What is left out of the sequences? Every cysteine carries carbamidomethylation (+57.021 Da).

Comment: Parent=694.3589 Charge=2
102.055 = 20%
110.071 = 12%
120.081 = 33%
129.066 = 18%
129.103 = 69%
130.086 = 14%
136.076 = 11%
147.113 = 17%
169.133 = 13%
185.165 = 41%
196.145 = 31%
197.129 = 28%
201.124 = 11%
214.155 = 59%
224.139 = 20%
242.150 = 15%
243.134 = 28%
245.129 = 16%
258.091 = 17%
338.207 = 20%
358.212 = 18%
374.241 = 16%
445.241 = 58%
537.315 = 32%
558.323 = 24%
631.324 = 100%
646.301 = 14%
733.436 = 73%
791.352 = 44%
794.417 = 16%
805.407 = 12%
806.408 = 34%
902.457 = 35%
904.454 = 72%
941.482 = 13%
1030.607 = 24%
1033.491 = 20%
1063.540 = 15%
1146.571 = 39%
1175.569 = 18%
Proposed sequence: QIIEICPCLNK - almost certain, 99%
Modifications: only the fixed ones
Calculated mass: 1386.6999 Da
Backbone bonds with an ion: 7 of 10
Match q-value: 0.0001
Taxon: Schistosoma mansoni
Explained peaks:
E immonium 102.055
y1-H2O+ 129.103
y1-NH3+ 130.086
y1+ 147.113
a2+ 214.155
b2-H2O+ 224.139
b2+ 242.150
b3-NH3+ 338.207
y3+ 374.241
y5+ 631.324
y6+ 791.352
y7+ 904.454
y8+ 1033.491
y9+ 1146.571

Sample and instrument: organism=Schistosoma mansoni. Digestion was done with trypsin.